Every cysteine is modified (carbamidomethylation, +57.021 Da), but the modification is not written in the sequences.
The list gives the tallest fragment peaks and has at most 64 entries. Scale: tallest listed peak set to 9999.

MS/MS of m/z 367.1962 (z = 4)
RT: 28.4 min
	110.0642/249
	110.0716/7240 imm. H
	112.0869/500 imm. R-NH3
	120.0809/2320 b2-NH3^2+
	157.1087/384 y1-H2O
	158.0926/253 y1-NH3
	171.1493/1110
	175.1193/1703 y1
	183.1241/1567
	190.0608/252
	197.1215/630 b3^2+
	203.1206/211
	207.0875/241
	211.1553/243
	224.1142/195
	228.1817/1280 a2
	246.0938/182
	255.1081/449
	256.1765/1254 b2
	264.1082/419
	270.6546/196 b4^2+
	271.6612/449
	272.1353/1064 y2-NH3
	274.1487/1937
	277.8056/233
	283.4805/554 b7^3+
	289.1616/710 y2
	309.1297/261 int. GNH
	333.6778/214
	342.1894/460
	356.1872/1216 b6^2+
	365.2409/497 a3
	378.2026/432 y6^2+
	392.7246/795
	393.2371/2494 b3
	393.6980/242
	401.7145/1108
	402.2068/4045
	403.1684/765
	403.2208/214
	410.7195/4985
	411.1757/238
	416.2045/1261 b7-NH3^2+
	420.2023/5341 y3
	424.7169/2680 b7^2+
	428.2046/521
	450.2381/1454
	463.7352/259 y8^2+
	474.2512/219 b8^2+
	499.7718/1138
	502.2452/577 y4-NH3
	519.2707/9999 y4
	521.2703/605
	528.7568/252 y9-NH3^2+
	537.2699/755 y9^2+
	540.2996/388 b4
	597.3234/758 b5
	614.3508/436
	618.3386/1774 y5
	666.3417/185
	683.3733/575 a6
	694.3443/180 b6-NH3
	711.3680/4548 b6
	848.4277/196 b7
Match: RVHFGNHVVMNR (99%)
Modifications: none
Monoisotopic mass: 1464.7521 Da
Precursor mass error: +2.5 ppm
Share of listed intensity explained: 68%
Cleavages seen: 10 of 11
Protein match: Galactoside-binding soluble lectin 13 (LGALS13, Q9UHV8)
Neutral mass: 1464.756 Da
Residues the ladder does not order: R1-V2

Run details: The sample was sourced from Homo sapiens. Method used for fragmentation: HCD.